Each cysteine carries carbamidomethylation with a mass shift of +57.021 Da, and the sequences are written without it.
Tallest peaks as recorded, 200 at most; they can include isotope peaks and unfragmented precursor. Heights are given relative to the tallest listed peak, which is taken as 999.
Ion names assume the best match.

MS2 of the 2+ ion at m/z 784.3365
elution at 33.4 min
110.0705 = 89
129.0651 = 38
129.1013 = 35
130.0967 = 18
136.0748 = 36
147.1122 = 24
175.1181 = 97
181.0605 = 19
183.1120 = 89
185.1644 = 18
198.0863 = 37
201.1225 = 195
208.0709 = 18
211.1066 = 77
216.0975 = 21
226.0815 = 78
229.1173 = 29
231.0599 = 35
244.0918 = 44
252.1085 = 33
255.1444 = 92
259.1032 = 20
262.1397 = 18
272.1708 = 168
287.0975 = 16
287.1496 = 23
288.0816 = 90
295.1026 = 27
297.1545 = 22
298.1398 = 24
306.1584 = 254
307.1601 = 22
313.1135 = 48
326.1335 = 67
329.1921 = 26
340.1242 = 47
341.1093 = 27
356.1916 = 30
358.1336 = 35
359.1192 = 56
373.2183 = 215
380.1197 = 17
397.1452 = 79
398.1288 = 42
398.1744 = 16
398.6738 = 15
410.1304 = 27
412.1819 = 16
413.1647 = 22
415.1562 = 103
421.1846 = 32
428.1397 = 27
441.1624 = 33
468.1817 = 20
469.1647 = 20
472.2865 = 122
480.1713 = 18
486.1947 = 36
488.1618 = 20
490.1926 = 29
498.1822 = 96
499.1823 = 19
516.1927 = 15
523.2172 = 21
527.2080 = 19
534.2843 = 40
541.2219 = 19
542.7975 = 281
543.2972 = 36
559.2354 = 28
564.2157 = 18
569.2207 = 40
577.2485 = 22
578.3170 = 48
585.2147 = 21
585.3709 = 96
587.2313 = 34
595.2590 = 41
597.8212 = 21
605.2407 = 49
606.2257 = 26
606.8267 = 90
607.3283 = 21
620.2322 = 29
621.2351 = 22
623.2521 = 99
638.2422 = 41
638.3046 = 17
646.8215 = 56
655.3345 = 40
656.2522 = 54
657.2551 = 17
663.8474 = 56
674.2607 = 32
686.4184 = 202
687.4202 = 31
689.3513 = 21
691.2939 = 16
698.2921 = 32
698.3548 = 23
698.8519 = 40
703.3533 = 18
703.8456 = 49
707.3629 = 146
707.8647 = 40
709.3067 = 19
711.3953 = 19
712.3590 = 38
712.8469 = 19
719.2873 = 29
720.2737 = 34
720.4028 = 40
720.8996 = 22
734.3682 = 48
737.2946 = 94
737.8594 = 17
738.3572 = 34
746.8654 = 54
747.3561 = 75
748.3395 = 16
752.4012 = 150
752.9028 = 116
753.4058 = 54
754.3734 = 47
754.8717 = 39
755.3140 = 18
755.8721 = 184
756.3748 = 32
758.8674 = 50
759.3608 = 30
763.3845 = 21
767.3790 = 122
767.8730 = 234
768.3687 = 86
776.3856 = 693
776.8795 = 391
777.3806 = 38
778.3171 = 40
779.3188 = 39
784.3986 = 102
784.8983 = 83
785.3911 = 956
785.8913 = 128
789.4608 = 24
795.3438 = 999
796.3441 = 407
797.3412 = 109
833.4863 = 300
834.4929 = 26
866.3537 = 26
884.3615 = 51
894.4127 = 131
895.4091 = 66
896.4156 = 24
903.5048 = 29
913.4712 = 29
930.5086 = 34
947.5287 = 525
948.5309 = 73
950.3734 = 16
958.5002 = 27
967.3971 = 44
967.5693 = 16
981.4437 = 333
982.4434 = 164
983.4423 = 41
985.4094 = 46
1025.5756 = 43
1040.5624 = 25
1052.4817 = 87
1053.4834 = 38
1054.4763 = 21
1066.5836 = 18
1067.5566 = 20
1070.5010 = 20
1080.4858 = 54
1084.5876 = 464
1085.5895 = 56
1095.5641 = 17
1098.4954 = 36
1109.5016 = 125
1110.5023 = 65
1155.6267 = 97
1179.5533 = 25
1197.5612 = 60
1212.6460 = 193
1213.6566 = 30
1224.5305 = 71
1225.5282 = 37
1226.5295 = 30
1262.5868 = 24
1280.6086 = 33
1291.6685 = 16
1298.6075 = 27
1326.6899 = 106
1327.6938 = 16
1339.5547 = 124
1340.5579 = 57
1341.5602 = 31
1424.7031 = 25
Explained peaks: 175.12 = y1 +R; 306.16 = y2 +M; 421.18 = y3 +D; 698.29 = y5 +YN; 795.34 = y6 +P; 894.41 = y7 +V; 981.44 = y8 +S; 1052.48 = y9 +A; 1109.50 = y10 +G; 1224.53 = y11 +N[Deamidated]; 1339.55 = y12 +D; 229.12 = b2 +EV; 516.19 = b5 +DN[Deamidated]G; 587.23 = b6 +A; 674.26 = b7 +S; 778.32 = y6-NH3; 211.11 = b2-H2O; 326.13 = b3-H2O; 441.16 = b4-H2O; 498.18 = b5-H2O; 569.22 = b6-H2O; 656.25 = b7-H2O; 755.31 = b8-H2O; 201.12 = a2; 559.24 = a6; 198.09 = internal-GAS-H2O; 216.10 = internal-GAS; 244.09 = internal-N[Deamidated]GA; 288.08 = internal-DN[Deamidated]G; 359.12 = internal-DN[Deamidated]GA; 490.19 = internal-PYND; 621.24 = internal-PYNDM; 136.07 = Y immonium; 307.16 = y2 13C; 499.18 = b5-H2O 13C; 657.26 = b7-H2O 13C; 779.32 = y6-NH3 13C; 796.34 = y6 13C; 797.34 = y6 13C2; 895.41 = y7 13C; 896.42 = y7 13C2; 982.44 = y8 13C; 983.44 = y8 13C2; 1053.48 = y9 13C; 1110.50 = y10 13C; 1225.53 = y11 13C; 1226.53 = y11 13C2; 1340.56 = y12 13C; 1341.56 = y12 13C2
Peptide call: EVDN[Deamidated]GASVPYNDMR
Conf.: 99%
Not ruled out: none
Modified residues: deamidation on N4
Chemical formula: C64H98N18O26S
Error: -2.3 ppm
Share of listed intensity explained: 30%
Bonds covered: 11 of 13
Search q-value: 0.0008
Residues whose order the peaks leave open: E1-V2, Y10-N11

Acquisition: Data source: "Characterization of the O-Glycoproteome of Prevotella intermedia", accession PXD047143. The sample was sourced from Prevotella intermedia ATCC 25611 = DSM 20706. Recorded for this sample: strain: ATCC 25611. Enzyme: trypsin. Acquired on Orbitrap Fusion Lumos.